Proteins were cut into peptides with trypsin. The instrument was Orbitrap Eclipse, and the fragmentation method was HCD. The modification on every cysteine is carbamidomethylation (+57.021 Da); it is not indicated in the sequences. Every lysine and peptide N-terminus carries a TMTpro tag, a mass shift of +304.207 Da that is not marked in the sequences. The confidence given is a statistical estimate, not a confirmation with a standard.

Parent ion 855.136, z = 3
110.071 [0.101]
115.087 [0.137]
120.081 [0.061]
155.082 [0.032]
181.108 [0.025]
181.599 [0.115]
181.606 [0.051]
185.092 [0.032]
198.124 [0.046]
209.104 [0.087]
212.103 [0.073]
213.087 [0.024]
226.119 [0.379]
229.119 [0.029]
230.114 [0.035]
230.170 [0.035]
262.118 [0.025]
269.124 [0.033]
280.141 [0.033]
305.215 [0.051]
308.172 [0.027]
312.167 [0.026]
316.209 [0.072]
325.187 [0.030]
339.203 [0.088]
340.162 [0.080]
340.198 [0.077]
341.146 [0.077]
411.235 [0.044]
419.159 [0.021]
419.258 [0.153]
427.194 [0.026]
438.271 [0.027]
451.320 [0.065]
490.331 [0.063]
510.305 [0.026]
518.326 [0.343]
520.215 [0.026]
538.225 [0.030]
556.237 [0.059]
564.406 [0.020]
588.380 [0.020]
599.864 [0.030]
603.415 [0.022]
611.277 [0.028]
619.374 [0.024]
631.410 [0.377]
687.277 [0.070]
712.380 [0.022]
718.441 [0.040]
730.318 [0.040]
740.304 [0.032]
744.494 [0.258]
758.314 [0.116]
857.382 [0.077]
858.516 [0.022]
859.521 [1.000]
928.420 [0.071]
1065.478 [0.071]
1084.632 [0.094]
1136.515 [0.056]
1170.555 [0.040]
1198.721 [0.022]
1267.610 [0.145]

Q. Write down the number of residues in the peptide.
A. 23 amino acid residues.

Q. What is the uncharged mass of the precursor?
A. 2562.386 Da, i.e. (m/z − 1.00728) × 3.

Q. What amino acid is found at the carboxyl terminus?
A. L/I (leucine or isoleucine).

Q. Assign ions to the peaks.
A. y3 at 340.198, y4 at 411.235, y5 at 510.305, y7 at 712.380, y13 at 1170.555, y14 at 1267.610, b1 at 419.258, b2 at 518.326, b3 at 631.410, b4 at 744.494, b5 at 859.521, b7 at 1084.632, a2 at 490.331, a3 at 603.415, int. PG at 155.082, int. AH-CO at 181.108, int. DP-CO at 185.092, int. PQ-CO at 198.124, int. AH at 209.104, int. PGG at 212.103, int. DP at 213.087, int. PQ at 226.119, int. LD at 229.119, int. PGGG at 269.124, int. AHA at 280.141, int. VAH at 308.172, int. PQL at 339.203, int. PGGGA at 340.162, int. DPQ at 341.146, int. ASEM at 419.159, int. PGGGAS at 427.194, int. PQLV at 438.271, immonium H at 110.071, intact tag at 305.215

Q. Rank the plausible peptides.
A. NVLLDPQLVPGGGASEMAVAHAL - confident, 99%

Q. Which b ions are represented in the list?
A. b1, b2, b3, b4, b5 and b7.